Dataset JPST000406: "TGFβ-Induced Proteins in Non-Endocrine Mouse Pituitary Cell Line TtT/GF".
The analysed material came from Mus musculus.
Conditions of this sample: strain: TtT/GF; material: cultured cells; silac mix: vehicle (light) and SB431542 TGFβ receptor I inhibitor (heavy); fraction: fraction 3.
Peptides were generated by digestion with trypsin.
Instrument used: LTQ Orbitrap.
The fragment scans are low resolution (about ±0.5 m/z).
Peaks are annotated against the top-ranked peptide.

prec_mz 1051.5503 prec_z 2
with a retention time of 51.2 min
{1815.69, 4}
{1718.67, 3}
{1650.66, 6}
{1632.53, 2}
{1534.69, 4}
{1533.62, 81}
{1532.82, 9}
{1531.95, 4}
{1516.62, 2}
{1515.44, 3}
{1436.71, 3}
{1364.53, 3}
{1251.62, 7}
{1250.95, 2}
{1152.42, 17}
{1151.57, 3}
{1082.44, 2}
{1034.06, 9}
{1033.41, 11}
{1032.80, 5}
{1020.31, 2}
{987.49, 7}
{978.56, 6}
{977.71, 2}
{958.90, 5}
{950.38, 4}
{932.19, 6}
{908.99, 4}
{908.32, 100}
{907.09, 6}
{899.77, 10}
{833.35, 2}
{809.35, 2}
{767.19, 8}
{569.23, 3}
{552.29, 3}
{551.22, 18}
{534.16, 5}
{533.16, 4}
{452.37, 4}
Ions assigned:
452.37,y4
551.22,b7-18
569.23,b7
767.19,y14^2
809.35,y7
833.35,b10-18
899.77,y17-18^2 or y17-17^2
908.32,y17^2
932.19,b11-18
950.38,b11
958.90,y18^2
978.56,y19-18^2
987.49,y19^2
1020.31,b12-17
1152.42,y10
1251.62,y11
1436.71,y13
1533.62,y14
1534.69,y14 13C
1632.53,b17-18
1650.66,b17
1718.67,y16
1815.69,y17
Proposed sequence: GAGTPGQPGQVSQQELDTVVK[+6.0201], probability 0.99
Formula: C82[13C]6H146N26O33
Intensity explained: 79%
Bond coverage: 10 of 20
Protein match: Protein ERGIC-53 (Lman1, Q9D0F3)
Position in protein: 382-402